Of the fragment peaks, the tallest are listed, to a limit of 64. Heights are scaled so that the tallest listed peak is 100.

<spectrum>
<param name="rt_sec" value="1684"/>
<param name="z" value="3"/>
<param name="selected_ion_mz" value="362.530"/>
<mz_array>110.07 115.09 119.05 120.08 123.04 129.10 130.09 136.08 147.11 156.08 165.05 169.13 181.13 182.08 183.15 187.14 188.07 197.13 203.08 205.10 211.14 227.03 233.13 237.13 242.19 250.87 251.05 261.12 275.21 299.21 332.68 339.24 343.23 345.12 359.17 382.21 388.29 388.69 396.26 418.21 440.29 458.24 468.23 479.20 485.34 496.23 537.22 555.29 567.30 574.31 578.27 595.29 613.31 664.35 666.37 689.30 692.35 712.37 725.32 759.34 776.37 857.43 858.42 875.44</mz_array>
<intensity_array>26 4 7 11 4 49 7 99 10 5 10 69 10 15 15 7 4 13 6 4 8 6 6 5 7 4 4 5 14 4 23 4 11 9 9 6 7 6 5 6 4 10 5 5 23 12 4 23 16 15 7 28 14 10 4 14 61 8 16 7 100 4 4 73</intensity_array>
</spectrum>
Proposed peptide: LPVSDRHVY
Assignment confidence: confident
Molecular formula: C49H76N14O14
Share of listed intensity explained: 50%
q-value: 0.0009
Assigned peaks: 110.07 imm. H, 136.08 imm. Y, 182.08 y1, 183.15 a2, 211.14 b2, 359.17 int(SDR), 388.69 y6²⁺, 418.21 y3, 458.24 int(VSDR), 496.23 int(SDRH), 555.29 int(PVSDR), 574.31 y4, 692.35 int(PVSDRH), 759.34 y6-NH3, 776.37 y6, 857.43 y7-H2O, 858.42 y7-NH3, 875.44 y7
Further peaks fit a co-eluting peptide: KTLPYPLKK, charge 3, m/z 363.23; its peaks: 147.11 y1, 275.21 y2, 343.23 b3, 388.29 y3, 440.29 b4, 485.34 y4

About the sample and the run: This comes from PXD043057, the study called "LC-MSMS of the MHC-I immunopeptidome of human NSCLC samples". Sample origin: Homo sapiens. Experimental condition: material: lung tumor tissue; clinical group: non-small cell lung carcinoma; extract: MHC class I immunoprecipitation (W6/32), eluted peptides. The workflow contained no protease digestion step. Acquisition was done on orbitrap.